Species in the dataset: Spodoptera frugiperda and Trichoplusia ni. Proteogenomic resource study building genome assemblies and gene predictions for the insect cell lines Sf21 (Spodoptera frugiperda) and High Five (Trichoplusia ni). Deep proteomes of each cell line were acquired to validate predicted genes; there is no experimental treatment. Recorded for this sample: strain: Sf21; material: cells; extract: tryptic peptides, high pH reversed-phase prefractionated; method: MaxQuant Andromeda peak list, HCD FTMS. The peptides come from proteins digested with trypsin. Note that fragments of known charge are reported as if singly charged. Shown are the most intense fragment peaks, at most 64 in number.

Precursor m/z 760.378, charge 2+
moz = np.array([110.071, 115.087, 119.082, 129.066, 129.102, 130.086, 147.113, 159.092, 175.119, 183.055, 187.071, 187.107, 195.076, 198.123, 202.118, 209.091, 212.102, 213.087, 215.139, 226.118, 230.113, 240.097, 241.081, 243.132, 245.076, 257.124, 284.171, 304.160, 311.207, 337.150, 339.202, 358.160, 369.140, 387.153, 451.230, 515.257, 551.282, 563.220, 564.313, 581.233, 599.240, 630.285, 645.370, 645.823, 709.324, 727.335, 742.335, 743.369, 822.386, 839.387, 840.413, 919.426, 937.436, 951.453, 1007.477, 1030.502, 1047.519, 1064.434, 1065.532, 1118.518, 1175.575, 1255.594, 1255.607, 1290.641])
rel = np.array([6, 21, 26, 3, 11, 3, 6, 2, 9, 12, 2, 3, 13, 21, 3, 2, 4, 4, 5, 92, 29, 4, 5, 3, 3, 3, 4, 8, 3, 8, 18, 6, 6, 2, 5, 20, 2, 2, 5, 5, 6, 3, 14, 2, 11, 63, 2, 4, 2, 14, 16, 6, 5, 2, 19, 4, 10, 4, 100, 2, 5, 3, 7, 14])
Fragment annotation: immonium H at 110.071; y1-H2O at 129.102; y1-NH3 at 130.086; y1 at 147.113; internal-QP-CO at 198.123; a2 at 202.118; b2-H2O at 212.102; b2-NH3 at 213.087; internal-QP at 226.118; b2 at 230.113; y2 at 284.171; internal-PQI at 339.202; internal-QPQP at 451.230; y5 at 515.257; internal-PQIPD at 551.282; internal-PQPQI at 564.313; internal-PDGSSH at 581.233; y6 at 630.285; y12(2+) at 645.823; y7-H2O at 709.324; y7 at 727.335; y8 at 840.413; y9-NH3 at 951.453; y10-H2O at 1047.519; y10 at 1065.532; y11-H2O at 1175.575; y12 at 1290.641
Hits:
1) TQPQPQIPDGSSHK (99%)
Mods: none
Molecular formula: C64H102N20O23
Theoretical neutral mass: 1518.7427 Da
Backbone bonds with an ion: 8 of 13
Organism: Spodoptera frugiperda
Neutral mass: 1518.741 Da
Residues the ladder does not order: T1-Q2, P3-Q4, P5-Q6, G10-S12